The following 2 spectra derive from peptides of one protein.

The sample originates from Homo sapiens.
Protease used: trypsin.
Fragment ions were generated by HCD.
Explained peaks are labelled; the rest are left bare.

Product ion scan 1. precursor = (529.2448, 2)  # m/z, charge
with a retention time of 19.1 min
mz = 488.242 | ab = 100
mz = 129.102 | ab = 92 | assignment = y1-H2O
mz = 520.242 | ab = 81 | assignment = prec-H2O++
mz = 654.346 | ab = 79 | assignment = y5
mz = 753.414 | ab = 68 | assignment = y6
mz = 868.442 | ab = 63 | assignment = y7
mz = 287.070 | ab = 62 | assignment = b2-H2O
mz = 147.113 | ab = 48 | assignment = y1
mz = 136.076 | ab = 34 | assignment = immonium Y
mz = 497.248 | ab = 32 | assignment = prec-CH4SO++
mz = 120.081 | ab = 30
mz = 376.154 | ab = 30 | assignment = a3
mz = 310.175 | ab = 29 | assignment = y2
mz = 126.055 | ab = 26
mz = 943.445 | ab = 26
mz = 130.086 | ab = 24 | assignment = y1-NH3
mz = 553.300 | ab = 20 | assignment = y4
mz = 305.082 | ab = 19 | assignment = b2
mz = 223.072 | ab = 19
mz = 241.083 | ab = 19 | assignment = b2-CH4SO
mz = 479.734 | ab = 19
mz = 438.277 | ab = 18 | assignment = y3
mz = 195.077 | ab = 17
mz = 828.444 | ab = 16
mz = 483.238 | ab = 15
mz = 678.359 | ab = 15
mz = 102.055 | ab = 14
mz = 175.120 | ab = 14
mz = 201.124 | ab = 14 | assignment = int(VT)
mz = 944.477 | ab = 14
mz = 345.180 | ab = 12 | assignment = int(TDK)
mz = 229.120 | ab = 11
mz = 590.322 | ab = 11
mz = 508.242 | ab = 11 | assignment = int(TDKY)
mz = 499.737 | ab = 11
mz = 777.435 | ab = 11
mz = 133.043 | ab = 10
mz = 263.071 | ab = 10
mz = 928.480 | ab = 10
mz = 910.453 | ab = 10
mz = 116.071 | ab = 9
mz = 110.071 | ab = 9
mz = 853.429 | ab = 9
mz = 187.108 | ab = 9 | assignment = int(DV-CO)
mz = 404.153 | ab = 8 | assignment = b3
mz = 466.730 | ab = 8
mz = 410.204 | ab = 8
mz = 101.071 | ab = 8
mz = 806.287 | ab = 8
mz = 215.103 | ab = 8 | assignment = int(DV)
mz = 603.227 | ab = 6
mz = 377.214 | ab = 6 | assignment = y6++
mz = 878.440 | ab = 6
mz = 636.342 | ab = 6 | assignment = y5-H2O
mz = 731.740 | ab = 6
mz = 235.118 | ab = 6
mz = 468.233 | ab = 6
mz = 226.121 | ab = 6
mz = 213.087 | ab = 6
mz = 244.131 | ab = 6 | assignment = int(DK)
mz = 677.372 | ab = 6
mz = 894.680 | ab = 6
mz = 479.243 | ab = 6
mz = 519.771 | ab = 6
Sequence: [Acetyl]-M[Oxidation]DVTDKYK (99%)

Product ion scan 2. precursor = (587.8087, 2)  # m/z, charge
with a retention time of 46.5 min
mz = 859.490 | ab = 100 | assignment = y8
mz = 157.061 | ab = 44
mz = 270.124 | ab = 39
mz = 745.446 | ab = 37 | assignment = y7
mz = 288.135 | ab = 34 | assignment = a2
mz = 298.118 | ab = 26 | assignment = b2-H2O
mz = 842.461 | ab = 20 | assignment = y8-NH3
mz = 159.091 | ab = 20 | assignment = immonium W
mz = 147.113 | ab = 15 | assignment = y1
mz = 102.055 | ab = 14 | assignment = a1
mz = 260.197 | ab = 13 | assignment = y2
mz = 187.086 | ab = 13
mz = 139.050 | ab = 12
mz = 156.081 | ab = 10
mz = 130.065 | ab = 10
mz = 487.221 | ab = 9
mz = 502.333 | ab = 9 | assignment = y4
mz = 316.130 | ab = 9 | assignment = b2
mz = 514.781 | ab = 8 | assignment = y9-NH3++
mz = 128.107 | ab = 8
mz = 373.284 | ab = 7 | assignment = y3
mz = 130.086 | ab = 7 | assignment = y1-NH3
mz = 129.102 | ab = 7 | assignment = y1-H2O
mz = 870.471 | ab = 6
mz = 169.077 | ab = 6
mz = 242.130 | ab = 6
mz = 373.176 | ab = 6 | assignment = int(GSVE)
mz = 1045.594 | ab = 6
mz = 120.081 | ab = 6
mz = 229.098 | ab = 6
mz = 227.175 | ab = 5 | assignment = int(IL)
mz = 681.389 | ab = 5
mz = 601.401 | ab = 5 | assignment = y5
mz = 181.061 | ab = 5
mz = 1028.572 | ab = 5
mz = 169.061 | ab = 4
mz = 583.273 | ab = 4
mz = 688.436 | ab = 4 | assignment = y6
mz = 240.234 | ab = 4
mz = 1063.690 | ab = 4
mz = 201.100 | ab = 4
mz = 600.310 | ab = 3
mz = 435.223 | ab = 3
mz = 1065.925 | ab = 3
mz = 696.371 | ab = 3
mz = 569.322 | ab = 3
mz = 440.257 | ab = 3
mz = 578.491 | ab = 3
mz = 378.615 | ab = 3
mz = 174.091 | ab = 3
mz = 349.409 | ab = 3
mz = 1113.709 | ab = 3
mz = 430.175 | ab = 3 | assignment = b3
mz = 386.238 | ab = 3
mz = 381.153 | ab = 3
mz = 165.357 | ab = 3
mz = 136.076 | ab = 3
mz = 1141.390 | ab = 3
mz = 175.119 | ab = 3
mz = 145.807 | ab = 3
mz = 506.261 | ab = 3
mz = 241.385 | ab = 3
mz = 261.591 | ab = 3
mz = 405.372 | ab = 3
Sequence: [Acetyl]-SWNGSVEILK (99%)

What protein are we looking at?
Protein-glutamine gamma-glutamyltransferase E (TGM3, Q08188).

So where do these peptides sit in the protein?
SWNGSVEILK (249-258), MDVTDKYK (434-441).

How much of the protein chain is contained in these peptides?
Of the 693 residues in the protein, the peptides cover 18, or 3%.